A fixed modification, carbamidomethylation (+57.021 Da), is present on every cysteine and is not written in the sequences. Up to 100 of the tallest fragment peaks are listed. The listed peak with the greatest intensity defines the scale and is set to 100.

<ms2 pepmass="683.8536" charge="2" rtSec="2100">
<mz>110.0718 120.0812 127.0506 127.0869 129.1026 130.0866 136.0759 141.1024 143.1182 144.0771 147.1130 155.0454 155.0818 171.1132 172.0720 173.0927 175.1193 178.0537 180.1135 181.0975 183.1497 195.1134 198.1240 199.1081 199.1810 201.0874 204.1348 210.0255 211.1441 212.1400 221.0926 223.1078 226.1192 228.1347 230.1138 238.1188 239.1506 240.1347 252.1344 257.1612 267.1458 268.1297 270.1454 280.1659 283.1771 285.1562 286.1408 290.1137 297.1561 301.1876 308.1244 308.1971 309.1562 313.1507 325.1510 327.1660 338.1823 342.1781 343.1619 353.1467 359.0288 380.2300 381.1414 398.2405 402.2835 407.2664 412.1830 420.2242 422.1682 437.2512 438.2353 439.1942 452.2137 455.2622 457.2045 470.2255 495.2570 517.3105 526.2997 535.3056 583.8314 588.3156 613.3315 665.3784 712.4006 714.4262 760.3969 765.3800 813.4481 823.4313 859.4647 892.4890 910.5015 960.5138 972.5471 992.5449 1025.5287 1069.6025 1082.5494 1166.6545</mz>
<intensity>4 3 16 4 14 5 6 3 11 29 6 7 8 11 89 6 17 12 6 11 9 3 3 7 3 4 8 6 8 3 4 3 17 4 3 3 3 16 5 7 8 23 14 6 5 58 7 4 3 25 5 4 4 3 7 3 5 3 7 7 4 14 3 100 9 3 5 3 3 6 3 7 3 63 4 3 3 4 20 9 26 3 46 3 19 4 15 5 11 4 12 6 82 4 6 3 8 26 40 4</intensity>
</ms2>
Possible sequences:
1) NGIGDPTVSAGPPGK - 99%
Calculated mass: 1365.6888 Da | Error: +2.8 ppm | Share of listed intensity explained: 69% | Backbone bonds with an ion: 13 of 14 | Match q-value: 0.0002 | Order not shown by the fragments: N1-G2
Assignments:
- internal GP-CO, 127.0869
- y1-H2O, 129.1026
- y1-NH3, 130.0866
- internal GI-CO, 143.1182
- a2, 144.0771
- y1, 147.1130
- b2-NH3, 155.0454
- internal GP, 155.0818
- internal GI, 171.1132
- b2, 172.0720
- internal PT-H2O, 181.0975
- internal PP, 195.1134
- internal PT, 199.1081
- y2, 204.1348
- internal AGP, 226.1192
- internal GIG, 228.1347
- internal GPP, 252.1344
- a3, 257.1612
- b3-H2O, 267.1458
- b3-NH3, 268.1297
- y3-H2O, 283.1771
- b3, 285.1562
- internal IGD, 286.1408
- y3, 301.1876
- internal GPPG, 309.1562
- internal SAGP, 313.1507
- b4-NH3, 325.1510
- b4, 342.1781
- internal GIGD, 343.1619
- y4-H2O, 380.2300
- y4, 398.2405
- y5-NH3, 438.2353
- b5-H2O, 439.1942
- y5, 455.2622
- b5, 457.2045
- y6, 526.2997
- y7, 613.3315
- y8, 712.4006
- y9, 813.4481
- y10-H2O, 892.4890
- y10, 910.5015
- y11, 1025.5287
- y12, 1082.5494

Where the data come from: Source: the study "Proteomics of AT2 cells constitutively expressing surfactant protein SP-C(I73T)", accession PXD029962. The sample under study is from Mus musculus. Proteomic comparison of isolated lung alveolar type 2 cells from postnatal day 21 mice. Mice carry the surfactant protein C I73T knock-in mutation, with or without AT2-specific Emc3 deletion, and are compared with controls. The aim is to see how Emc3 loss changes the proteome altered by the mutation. Recorded for this sample: strain: C57BL/6J; material: isolated lung alveolar type 2 cells; genotype: Sftpc I73T knock-in with Emc3 deletion in AT2 cells (I73T/CreERT;Emc3 flox/flox). The protease used was trypsin. Fragmentation by HCD; spectra measured on Q Exactive HF.